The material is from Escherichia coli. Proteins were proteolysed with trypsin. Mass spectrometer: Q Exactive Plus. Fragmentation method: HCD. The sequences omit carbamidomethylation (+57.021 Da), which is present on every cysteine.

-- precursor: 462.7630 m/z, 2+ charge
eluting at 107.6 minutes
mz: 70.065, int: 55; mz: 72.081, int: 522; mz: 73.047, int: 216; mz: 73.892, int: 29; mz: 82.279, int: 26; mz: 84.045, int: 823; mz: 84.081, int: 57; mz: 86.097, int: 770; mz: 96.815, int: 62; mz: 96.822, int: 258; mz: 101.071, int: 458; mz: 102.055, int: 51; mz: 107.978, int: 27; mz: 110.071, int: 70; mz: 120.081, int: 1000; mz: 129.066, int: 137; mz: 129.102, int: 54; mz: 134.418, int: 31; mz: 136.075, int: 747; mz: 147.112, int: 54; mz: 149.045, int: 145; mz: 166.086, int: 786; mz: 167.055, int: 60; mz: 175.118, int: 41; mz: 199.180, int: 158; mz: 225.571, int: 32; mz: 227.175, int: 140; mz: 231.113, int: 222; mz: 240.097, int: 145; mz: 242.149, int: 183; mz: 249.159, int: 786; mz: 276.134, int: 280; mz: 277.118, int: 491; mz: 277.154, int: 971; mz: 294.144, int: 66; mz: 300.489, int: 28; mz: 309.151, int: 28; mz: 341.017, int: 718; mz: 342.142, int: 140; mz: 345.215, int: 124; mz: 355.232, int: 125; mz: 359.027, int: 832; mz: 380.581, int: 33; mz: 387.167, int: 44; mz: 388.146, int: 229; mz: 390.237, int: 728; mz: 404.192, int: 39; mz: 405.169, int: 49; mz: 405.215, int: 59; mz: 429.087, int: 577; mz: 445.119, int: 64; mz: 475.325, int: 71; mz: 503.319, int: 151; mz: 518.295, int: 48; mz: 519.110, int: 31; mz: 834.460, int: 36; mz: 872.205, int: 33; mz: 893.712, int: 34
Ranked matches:
1. IYLLQM(ox)K 95%
Modifications: oxidation on M6
Molecular formula: C43H73N9O11S
Monoisotopic mass: 923.5150 Da
Precursor error: -3.9 ppm
Backbone bonds with an ion: 5 of 6
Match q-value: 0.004
From protein: Transcriptional regulatory protein BtsR (btsR, P0DUE6)
Protein positions: 145-151
Protein's organism: Escherichia coli
Order not shown by the fragments: I1-Y2
Assignments: 147.112 [y1 +K] | 294.144 [y2 +M(ox)] | 277.154 [b2 +IY] | 390.237 [b3 +L] | 503.319 [b4 +L] | 129.102 [y1-H2O] | 277.118 [y2-NH3] | 404.192 [y3-H2O] | 249.159 [a2] | 475.325 [a4] | 355.232 [internal LLQ] | 518.295 [internal YLLQ] | 84.045 [immonium Q-NH3] | 84.081 [immonium K-NH3] | 86.097 [immonium L/I] | 101.071 [immonium Q] | 136.075 [immonium Y]